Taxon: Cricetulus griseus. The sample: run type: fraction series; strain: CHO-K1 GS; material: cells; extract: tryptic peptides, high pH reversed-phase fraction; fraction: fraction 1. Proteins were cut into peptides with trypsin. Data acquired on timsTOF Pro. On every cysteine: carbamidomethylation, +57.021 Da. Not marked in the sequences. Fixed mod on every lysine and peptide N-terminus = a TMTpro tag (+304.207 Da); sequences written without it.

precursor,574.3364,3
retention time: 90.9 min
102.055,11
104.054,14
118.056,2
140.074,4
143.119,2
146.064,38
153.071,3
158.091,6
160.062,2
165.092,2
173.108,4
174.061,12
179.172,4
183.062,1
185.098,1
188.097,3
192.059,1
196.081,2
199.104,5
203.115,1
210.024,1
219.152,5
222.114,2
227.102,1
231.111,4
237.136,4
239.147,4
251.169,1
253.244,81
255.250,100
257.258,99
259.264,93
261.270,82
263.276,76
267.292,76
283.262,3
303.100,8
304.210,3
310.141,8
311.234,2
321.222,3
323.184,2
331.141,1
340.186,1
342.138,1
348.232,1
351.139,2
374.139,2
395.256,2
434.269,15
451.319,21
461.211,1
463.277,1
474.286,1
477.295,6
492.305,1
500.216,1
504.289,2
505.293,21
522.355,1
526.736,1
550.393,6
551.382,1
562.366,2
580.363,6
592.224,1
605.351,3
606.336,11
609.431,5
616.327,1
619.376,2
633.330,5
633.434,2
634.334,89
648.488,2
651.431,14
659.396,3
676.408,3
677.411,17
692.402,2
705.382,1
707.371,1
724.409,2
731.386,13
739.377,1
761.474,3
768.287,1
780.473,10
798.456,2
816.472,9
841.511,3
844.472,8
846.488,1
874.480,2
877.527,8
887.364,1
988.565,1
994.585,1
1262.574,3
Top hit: EAEPLPETVK, very strong
Modified residues: only the fixed ones; Calculated mass: 1719.9904 Da; Precursor error: -1.8 ppm; Matched intensity: 21%; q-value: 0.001; Observed mass: 1719.987 Da
Peak labels:
| m/z | ion |
|---|---|
| 451.319 | y1 |
| 550.393 | y2 |
| 651.431 | y3 |
| 780.473 | y4 |
| 877.527 | y5 |
| 505.293 | b2 |
| 634.334 | b3 |
| 731.386 | b4 |
| 844.472 | b5 |
| 616.327 | b3-H2O |
| 477.295 | a2 |
| 606.336 | a3 |
| 816.472 | a5 |
| 102.055 | imm(E) |